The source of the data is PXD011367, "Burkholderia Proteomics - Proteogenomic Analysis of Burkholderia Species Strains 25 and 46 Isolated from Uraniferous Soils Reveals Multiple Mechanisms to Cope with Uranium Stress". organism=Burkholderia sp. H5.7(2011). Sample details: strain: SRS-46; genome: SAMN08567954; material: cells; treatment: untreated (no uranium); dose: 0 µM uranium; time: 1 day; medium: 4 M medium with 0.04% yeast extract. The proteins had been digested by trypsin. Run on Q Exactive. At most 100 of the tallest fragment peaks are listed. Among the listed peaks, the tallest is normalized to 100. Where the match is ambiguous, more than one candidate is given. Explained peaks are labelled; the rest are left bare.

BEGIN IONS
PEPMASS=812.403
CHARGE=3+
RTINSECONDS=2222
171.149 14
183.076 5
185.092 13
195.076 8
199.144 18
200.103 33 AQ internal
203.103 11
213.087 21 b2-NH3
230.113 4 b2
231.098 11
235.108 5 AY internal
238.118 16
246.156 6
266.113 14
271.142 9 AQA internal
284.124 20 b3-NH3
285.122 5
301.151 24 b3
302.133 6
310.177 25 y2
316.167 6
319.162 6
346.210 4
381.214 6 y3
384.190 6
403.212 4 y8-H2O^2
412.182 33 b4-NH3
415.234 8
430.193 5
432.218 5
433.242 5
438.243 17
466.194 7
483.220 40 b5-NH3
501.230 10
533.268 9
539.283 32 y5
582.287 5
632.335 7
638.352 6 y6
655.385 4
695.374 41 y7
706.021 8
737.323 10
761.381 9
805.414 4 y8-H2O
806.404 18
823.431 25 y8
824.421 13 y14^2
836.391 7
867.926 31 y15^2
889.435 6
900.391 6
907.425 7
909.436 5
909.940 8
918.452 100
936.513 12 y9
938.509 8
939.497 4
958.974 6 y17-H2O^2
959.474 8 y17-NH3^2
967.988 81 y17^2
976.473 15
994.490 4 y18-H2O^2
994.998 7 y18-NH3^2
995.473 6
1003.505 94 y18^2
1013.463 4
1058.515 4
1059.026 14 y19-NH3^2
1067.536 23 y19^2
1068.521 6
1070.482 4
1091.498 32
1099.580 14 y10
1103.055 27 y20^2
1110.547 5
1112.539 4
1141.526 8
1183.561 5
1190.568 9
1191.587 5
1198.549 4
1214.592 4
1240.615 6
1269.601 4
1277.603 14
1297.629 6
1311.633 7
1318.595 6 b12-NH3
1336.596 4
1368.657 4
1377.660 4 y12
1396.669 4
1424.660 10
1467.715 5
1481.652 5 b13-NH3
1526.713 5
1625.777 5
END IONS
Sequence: QTAQAISSNRYDYIQGVTGAYK at M+1
How sure: 90%
Chemical formula: C106H164N30O36 | Theoretical neutral mass: 2433.1925 Da | Matched intensity: 52% | Measured neutral mass: 2434.187 Da (M+1 peak) | Residues the ladder does not order: Q1-T2, I6-S7, N9-R10, Y11-D12, T18-G19, Y21-K22